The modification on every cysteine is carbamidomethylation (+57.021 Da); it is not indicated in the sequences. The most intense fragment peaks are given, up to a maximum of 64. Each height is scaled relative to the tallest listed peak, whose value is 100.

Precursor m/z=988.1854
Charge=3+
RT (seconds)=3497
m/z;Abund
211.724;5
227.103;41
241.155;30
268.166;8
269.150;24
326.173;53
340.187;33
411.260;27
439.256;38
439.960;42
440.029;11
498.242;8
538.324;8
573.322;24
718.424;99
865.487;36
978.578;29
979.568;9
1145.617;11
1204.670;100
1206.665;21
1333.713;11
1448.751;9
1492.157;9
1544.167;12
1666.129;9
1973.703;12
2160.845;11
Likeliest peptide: [+26.0157]-LEGLVLTHQQFSSYEPELFPGLIYR
Estimated confidence: 40%
Precursor neutral mass: 2961.534 Da
Peak annotations: y10 1204.670, y6 718.424, b3 326.173, int EP 227.103, b4 439.256, y7 865.487, int PEL 340.187, a2 241.155, y8 978.578, a4 411.260, b10++ 573.322, b2 269.150, b10 1145.617, y11 1333.713, b13-H2O 1448.751, int PGL 268.166, b5 538.324

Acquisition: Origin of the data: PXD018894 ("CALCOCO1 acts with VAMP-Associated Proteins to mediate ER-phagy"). The sample was obtained from Homo sapiens. For digestion, trypsin was used. The mass spectrometer used was Q Exactive, with HCD as the fragmentation method.